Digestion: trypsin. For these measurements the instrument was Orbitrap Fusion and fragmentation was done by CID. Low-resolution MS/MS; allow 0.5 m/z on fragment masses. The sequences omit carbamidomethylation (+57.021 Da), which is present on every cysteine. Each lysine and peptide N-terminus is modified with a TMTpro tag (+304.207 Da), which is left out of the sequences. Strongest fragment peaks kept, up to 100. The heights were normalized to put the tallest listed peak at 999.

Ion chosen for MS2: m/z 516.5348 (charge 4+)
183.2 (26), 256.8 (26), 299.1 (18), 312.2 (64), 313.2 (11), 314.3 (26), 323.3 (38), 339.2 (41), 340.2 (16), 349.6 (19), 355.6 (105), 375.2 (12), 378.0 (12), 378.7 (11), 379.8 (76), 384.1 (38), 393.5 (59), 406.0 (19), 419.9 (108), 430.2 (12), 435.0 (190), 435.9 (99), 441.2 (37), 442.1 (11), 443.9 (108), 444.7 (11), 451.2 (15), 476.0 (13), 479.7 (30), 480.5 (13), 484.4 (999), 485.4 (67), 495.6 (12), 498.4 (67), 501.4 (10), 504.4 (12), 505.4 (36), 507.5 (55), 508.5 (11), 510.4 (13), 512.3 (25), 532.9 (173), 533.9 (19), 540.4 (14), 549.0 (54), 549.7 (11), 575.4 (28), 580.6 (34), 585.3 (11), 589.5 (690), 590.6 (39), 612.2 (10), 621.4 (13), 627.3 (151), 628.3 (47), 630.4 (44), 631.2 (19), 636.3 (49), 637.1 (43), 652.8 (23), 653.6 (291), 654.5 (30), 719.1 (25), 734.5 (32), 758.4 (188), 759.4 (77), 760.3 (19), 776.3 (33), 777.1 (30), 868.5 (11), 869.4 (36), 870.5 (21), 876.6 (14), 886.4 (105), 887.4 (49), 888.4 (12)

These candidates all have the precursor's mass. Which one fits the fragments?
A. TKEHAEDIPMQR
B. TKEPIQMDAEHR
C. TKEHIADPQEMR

Choice B, TKEPIQMDAEHR. Match counts for b and y ions: 12 for A, 21 for B and 9 for C.

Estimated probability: 0.99
Fragment annotation:
484.4	b3(2+)
589.5	b5(2+)
653.6	b6(2+)
435.0	y7-H2O(2+)
758.4	y6
532.9	b4(2+)
627.3	y5
419.9	b2(2+)
443.9	y7(2+)
886.4	y7
759.4	y6 isotope
379.8	y6(2+)
312.2	y2
549.0	y9(2+)
887.4	y7 isotope
628.3	y5 isotope
441.2	y3
512.3	y4
719.1	b7(2+)
442.1	y3 isotope